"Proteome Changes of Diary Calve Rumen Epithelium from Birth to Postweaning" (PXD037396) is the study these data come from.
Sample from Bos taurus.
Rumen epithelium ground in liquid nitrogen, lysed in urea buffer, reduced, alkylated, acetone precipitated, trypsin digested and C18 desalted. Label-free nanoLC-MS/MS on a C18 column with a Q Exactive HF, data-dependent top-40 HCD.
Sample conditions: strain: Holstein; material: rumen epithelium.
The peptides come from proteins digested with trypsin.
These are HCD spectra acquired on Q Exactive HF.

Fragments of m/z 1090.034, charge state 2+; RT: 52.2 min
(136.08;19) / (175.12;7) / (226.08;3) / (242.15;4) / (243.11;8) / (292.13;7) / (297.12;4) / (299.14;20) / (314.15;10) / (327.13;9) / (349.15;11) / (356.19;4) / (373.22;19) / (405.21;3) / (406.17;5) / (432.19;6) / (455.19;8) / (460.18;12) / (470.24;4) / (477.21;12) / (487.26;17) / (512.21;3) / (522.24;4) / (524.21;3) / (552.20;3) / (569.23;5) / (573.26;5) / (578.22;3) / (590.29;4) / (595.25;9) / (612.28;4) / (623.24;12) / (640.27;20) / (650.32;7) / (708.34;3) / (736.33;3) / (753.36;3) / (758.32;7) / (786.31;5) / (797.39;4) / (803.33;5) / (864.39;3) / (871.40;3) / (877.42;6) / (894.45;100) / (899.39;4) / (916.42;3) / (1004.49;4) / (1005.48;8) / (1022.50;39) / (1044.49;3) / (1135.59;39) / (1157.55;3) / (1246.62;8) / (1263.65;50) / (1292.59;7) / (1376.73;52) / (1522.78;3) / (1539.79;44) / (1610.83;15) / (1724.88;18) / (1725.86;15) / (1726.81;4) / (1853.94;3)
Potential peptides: {"YYQNAYLQLQPFYNPTR": "75%"}
Precursor neutral mass: 2178.053 Da
Ion assignments: 175.12: y1; 373.22: y3; 487.26: y4; 650.32: y5; 797.39: y6; 894.45: y7; 1022.50: y8; 1135.59: y9; 1263.65: y10; 1376.73: y11; 1539.79: y12; 1610.83: y13; 1724.88: y14; 327.13: b2; 455.19: b3; 569.23: b4; 640.27: b5; 803.33: b6; 916.42: b7; 1044.49: b8; 1157.55: b9; 356.19: y3-NH3; 470.24: y4-NH3; 877.42: y7-NH3; 1004.49: y8-H2O; 1005.48: y8-NH3; 1246.62: y10-NH3; 1522.78: y12-NH3; 552.20: b4-NH3; 623.24: b5-NH3; 786.31: b6-NH3; 899.39: b7-NH3; 299.14: a2; 612.28: a5; 242.15: int. LQ; 243.11: int. QN; 292.13: int. YQ; 314.15: int. QNA; 349.15: int. NAY; 405.21: int. YLQ; 406.17: int. YQN; 477.21: int. YQNA; 522.24: int. PFYN; 136.08: imm Y